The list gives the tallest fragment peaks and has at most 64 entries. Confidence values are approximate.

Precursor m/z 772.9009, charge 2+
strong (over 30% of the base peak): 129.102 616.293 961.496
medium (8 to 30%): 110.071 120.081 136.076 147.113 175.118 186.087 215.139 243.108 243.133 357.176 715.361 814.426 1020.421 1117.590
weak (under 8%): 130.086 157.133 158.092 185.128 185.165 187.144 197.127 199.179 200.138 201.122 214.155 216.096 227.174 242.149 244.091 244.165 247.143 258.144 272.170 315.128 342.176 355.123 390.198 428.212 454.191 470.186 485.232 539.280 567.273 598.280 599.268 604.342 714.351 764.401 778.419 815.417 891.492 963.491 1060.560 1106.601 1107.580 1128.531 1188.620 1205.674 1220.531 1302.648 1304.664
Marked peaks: 147.113 [y1]; 390.198 [y3]; 616.293 [y5]; 715.361 [y6]; 814.426 [y7]; 961.496 [y8]; 1060.560 [y9]; 1117.590 [y10]; 1188.620 [y11]; 1302.648 [y12]; 243.133 [b2]; 357.176 [b3]; 428.212 [b4]; 485.232 [b5]; 129.102 [y1-H2O]; 130.086 [y1-NH3]; 258.144 [y2-H2O]; 598.280 [y5-H2O]; 599.268 [y5-NH3]; 567.273 [b6-NH3]; 714.351 [b7-NH3]; 215.139 [a2]; 158.092 [NA-CO internal]; 186.087 [NA internal]; 197.127 [VP internal]; 216.096 [EN-CO internal]; 243.108 [NAG internal]; 244.091 [EN internal]; 247.143 [VF internal]; 315.128 [ENA internal]; 342.176 [NAGV internal]; 470.186 [PENE internal]; 120.081 [imm. F]
Candidate sequences: {"LENAGVFVVPENEK": "99%"}
Modifications: none; Elemental formula: C69H109N17O23; Calculated monoisotopic mass: 1543.7882 Da; Error: -0.6 ppm

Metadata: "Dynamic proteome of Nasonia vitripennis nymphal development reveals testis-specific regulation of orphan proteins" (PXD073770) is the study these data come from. Sample origin: Nasonia vitripennis. Peptides were produced with trypsin as the protease. Instrument for these spectra: Q Exactive HF.